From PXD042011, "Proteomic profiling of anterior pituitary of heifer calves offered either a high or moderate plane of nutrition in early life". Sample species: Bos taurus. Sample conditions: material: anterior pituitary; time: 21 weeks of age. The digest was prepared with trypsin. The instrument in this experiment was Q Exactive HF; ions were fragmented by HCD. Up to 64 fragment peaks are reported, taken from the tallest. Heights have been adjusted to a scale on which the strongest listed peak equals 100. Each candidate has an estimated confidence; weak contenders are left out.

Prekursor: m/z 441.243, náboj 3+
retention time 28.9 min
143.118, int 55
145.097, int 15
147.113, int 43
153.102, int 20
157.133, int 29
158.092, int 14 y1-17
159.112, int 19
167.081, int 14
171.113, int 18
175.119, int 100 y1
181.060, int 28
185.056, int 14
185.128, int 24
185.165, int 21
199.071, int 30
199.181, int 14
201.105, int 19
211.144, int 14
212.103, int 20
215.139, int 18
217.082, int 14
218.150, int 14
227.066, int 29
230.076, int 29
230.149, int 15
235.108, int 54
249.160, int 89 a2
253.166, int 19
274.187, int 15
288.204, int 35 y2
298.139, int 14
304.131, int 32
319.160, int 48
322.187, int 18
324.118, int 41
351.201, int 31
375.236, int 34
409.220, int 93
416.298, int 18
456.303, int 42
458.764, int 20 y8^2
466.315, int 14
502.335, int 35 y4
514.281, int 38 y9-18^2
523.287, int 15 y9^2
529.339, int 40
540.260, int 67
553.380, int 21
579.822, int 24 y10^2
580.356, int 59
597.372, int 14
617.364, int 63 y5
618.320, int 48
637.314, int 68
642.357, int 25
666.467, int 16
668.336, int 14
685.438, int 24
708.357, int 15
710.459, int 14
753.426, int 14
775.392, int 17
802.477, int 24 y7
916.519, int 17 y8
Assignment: YLENGKDTLLR
Confidence: 0.99
PTMs: none; Molecular formula: C58H96N16O19; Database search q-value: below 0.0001; Observed mass: 1320.707 Da